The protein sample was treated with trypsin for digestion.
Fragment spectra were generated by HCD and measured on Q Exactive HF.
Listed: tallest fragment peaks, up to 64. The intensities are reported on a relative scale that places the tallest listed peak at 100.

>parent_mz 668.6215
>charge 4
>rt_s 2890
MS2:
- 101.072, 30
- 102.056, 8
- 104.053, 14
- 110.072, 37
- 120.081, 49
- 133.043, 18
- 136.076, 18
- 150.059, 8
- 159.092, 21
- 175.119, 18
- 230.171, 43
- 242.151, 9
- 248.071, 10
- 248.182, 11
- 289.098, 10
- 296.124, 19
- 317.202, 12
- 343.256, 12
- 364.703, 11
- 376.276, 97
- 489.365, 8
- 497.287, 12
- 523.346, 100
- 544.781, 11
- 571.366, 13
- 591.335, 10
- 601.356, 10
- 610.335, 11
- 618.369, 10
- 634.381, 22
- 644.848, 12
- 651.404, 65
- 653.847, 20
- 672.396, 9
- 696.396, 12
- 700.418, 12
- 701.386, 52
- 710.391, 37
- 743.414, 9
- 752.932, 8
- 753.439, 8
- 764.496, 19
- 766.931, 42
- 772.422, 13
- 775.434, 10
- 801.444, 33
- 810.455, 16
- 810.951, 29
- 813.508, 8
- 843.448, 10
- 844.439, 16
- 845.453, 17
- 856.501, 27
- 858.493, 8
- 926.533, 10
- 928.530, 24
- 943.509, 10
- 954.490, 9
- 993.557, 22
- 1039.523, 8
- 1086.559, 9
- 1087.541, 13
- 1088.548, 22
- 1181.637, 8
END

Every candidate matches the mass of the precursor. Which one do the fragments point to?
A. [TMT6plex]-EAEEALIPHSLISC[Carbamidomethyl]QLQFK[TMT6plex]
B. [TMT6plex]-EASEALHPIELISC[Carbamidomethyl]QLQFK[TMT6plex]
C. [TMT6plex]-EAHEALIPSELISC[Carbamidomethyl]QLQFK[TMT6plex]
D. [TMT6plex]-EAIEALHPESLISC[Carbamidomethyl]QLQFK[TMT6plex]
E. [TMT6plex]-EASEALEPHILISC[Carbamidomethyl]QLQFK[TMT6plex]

Candidate D.

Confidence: very strong
Ions assigned: 101.07 is immonium Q | 102.06 is immonium E | 110.07 is immonium H | 120.08 is immonium F | 133.04 is immonium C(cam) | 230.17 is whole tag | 242.15 is QL internal | 248.07 is SC[Carbamidomethyl] internal | 289.10 is C[Carbamidomethyl]Q internal | 376.28 is y1 | 497.29 is b7²⁺ | 523.35 is y2 | 610.34 is b9²⁺ | 634.38 is y3-NH3 | 644.85 is b10-H2O²⁺ | 651.40 is y3 | 653.85 is b10²⁺ | 701.39 is b11-H2O²⁺ | 710.39 is b11²⁺ | 743.41 is b5 | 764.50 is y4 | 766.93 is b12²⁺ | 801.44 is b13-H2O²⁺ | 810.46 is b13²⁺ | 810.95 is b13²⁺ 13C | 856.50 is b6 | 954.49 is b15²⁺ | 993.56 is b7